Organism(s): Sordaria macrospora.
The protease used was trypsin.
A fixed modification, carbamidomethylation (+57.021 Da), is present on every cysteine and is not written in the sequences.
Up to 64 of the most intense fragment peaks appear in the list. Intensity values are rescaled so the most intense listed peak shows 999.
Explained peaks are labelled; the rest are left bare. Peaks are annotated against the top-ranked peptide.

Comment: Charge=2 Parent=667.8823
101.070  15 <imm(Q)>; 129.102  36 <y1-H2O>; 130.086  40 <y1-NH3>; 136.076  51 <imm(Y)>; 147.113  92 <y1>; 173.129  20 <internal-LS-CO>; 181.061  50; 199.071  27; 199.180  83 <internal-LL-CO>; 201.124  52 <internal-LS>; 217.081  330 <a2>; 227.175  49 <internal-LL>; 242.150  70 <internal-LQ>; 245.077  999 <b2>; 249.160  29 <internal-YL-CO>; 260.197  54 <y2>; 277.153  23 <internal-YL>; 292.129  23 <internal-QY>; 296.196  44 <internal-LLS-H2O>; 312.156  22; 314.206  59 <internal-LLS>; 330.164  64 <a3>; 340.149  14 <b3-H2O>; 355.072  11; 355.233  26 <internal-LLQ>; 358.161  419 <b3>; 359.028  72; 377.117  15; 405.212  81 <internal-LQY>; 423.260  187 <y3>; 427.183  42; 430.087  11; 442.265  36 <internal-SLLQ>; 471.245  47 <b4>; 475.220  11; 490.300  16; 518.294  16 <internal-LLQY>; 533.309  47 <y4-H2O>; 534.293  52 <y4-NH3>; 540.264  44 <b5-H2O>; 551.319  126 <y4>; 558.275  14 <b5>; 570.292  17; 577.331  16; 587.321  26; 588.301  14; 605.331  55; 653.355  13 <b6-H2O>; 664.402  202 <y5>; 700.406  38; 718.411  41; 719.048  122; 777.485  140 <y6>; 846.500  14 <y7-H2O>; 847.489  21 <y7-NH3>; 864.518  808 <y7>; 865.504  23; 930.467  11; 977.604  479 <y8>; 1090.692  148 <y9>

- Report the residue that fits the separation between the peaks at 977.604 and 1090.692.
  The step is 113.088; leucine or isoleucine (L/I) has residue mass 113.084 and matches it.

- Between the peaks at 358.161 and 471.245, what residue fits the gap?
  The gap comes to 113.084. The residue that fits is leucine or isoleucine (L/I), residue mass 113.084.

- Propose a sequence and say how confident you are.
  DELLSLLQYLK
Assignment confidence: high, 99%